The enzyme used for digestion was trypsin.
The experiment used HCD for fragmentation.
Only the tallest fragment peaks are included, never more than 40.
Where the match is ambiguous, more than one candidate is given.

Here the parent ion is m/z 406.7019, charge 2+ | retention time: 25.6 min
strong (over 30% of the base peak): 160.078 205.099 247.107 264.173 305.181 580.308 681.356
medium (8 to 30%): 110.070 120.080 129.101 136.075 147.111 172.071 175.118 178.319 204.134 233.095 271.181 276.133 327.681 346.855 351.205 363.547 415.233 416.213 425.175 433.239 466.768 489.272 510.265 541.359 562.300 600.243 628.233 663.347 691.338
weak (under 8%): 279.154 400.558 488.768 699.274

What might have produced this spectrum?
* MTFQTGK	very strong

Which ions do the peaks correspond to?
  147.111 y1+
  204.134 y2+
  305.181 y3+
  433.239 y4+
  580.308 y5+
  681.356 y6+
  233.095 b2+
  129.101 y1-H2O+
  415.233 y4-H2O+
  416.213 y4-NH3+
  562.300 y5-H2O+
  663.347 y6-H2O+
  205.099 a2+
  276.133 int FQ
  120.080 Imm-F

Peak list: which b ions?
b2.

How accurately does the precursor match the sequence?
m/z calculated: 406.7022. Resulting error: -0.7 ppm.

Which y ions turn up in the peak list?
y1, y2, y3, y4, y5 and y6.

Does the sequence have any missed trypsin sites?
Missed cleavages: none.